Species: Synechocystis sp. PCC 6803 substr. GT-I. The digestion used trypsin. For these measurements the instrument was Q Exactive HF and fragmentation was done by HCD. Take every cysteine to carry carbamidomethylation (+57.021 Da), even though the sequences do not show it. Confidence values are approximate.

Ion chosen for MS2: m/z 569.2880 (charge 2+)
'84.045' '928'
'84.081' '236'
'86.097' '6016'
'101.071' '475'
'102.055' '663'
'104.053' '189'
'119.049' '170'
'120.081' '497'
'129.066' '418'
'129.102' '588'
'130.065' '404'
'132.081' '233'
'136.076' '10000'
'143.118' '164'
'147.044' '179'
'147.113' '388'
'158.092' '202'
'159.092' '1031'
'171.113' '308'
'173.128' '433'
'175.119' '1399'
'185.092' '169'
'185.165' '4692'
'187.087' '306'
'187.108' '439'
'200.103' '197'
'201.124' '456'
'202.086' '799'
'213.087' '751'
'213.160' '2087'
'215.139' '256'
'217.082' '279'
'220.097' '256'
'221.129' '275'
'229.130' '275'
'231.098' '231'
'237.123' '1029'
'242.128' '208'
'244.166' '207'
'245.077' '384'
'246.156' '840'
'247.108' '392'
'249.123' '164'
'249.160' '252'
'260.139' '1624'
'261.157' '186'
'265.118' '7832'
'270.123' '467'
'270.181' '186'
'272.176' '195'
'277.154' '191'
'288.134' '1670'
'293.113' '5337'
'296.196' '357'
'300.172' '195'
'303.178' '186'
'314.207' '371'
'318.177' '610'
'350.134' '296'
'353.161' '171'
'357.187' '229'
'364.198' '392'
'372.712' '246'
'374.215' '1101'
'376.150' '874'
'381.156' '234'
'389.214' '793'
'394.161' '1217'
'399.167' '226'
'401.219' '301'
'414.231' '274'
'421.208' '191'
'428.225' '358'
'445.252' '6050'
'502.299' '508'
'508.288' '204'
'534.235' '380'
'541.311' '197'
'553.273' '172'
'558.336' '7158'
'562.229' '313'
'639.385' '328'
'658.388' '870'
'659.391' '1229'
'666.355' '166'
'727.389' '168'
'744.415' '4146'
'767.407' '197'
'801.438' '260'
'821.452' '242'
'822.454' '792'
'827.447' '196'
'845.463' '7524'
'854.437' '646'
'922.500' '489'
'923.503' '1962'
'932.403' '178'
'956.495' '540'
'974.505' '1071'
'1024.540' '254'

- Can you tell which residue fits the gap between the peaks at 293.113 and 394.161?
  The difference is 101.048, which corresponds to threonine (T), residue mass 101.048.

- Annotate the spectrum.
  175.119,y1
246.156,y2
374.215,y3
445.252,y4
558.336,y5
744.415,y6
372.712,y6++
845.463,y7
974.505,y8
293.113,b2
394.161,b3
158.092,y1-NH3
229.130,y2-NH3
357.187,y3-NH3
428.225,y4-NH3
541.311,y5-NH3
727.389,y6-NH3
364.198,y6-NH3++
827.447,y7-H2O
414.231,y7-H2O++
956.495,y8-H2O
376.150,b3-H2O
562.229,b4-H2O
265.118,a2
200.103,int. AQ
213.087,int. ET-H2O
231.098,int. ET
260.139,int. TW-CO
270.123,int. TW-H2O
272.176,int. WL-CO
288.134,int. TW
300.172,int. WL
401.219,int. TWL
84.045,Imm-E-H2O
86.097,Imm-L/I
101.071,Imm-Q
102.055,Imm-E
136.076,Imm-Y
159.092,Imm-W

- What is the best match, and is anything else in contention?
  YETWLAQAR - confident
Likely co-fragmented peptide: LVTYGVLAGNK (2+, m/z 567.83): y1 147.113, b2 213.160, y2 261.157, b3 314.207, y3 318.177, y4 389.214, y5 502.299, y7 658.388, y8 821.452, y9 922.500